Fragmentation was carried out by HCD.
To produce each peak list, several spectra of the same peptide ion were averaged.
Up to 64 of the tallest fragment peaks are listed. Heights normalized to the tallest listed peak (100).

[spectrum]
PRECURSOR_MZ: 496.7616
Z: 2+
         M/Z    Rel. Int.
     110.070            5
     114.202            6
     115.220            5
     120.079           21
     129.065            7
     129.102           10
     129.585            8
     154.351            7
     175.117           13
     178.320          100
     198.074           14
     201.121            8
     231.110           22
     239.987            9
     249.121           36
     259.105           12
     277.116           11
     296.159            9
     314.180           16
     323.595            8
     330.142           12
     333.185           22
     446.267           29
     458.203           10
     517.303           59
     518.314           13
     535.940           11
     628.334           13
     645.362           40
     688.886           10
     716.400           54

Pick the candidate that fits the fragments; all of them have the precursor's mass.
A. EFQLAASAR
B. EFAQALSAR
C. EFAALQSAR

B, that is, EFAQALSAR. Ion matches (b and y): 4 for A, 7 for B and 5 for C.

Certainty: 0.99
Peak labels: 120.079 [F immonium]; 175.117 [y1]; 201.121 [int. LS]; 249.121 [a2]; 259.105 [b2-H2O]; 277.116 [b2]; 314.180 [y6-H2O^2]; 330.142 [b3-H2O]; 333.185 [y3]; 446.267 [y4]; 458.203 [b4-H2O]; 517.303 [y5]; 518.314 [y5 M+1]; 628.334 [y6-NH3]; 645.362 [y6]; 716.400 [y7]